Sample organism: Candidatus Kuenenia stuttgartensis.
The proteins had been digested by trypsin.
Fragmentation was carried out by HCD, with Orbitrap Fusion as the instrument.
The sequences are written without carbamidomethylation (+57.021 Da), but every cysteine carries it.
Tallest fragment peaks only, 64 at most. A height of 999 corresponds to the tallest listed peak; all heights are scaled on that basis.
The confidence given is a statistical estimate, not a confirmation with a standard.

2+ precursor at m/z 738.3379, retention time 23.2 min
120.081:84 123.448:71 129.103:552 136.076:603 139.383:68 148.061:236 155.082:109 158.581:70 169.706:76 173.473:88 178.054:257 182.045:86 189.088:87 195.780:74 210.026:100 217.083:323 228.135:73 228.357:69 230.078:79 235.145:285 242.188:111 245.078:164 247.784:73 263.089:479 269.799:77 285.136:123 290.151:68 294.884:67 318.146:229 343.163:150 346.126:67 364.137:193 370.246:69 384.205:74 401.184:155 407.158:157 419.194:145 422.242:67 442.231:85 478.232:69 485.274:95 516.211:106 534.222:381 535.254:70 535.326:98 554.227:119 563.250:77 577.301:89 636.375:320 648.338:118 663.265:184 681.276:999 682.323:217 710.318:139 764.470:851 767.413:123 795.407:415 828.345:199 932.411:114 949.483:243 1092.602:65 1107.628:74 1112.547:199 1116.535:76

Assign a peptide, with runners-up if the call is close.
IKQDYFPGYTDE (confidence 99%)

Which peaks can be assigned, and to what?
[(148.06, "y1"), (263.09, "y2"), (364.14, "y3"), (681.28, "y6"), (828.35, "y7"), (242.19, "b2"), (370.25, "b3"), (485.27, "b4"), (648.34, "b5"), (795.41, "b6"), (949.48, "b8"), (1112.55, "b9"), (245.08, "y2-H2O"), (346.13, "y3-H2O"), (663.27, "y6-H2O"), (767.41, "a6"), (318.15, "int PGY"), (407.16, "int QDY"), (419.19, "int PGYT"), (534.22, "int PGYTD"), (535.25, "int KQDY"), (554.23, "int QDYF"), (120.08, "immonium F"), (136.08, "immonium Y")]

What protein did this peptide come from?
3-ketosteroid-9-alpha-hydroxylase reductase subunit (hmp, A0A2C9CF15, Kuenenia stuttgartiensis), residues 217 to 228 (other genes whose proteins hold it: 1).

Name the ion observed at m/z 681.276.
m/z 681.276 corresponds to y6, i.e. the last 6 residues (PGYTDE), charge 1+.

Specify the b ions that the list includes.
b2, b3, b4, b5, b6, b8 and b9.

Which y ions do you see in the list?
y1, y2, y3, y6 and y7.